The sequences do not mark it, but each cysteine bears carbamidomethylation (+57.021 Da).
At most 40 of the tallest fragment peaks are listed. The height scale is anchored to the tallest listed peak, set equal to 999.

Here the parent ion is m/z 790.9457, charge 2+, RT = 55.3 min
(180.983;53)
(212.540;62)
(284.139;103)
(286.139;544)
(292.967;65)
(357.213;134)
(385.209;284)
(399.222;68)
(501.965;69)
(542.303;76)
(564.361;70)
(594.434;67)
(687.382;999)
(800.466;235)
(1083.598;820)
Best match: GDLVIPWLPPFAQK, 0.90
PTMs: none | Precursor error: +0.4 ppm | Matched intensity: 88% | Neutral mass: 1579.877 Da | Residues whose order the peaks leave open: G1-L3, P6-W7, P9-K14
Matched peaks:
mz,ion
687.382,y6
1083.598,y9
286.139,b3
385.209,b4
800.466,y7
357.213,a4
284.139,int PW
542.303,y9++

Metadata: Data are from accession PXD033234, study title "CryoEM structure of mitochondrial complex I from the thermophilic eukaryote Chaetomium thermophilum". The sample material stems from Thermochaetoides thermophila. Digestion was done with trypsin. MS instrument: Orbitrap Fusion Lumos | fragmentation: HCD.